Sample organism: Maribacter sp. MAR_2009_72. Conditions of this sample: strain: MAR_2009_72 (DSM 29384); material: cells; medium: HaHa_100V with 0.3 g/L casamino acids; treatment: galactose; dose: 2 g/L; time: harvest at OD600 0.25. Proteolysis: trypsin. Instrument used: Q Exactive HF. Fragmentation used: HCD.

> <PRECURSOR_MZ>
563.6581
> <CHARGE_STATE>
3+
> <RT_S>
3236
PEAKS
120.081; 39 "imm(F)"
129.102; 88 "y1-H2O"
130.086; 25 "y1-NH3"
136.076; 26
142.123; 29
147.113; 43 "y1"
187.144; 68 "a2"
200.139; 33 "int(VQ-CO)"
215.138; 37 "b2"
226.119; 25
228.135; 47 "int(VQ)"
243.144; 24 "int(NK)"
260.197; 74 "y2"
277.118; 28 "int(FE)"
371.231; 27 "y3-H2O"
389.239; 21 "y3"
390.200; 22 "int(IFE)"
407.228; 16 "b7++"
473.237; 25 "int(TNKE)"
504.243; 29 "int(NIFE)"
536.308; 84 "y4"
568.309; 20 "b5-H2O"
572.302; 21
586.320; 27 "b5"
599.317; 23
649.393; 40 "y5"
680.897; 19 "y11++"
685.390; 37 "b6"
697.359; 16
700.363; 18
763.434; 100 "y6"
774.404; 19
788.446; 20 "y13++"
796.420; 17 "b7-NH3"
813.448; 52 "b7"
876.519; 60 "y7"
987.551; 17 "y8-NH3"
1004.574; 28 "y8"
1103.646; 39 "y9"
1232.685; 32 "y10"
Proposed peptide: ITNKEVQINIFEIK, probability 0.99
Calculated mass: 1687.9509 Da
Intensity explained: 87%
Cleavages seen: 13 of 13
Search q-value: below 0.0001
Neutral mass: 1687.952 Da
Order not shown by the fragments: none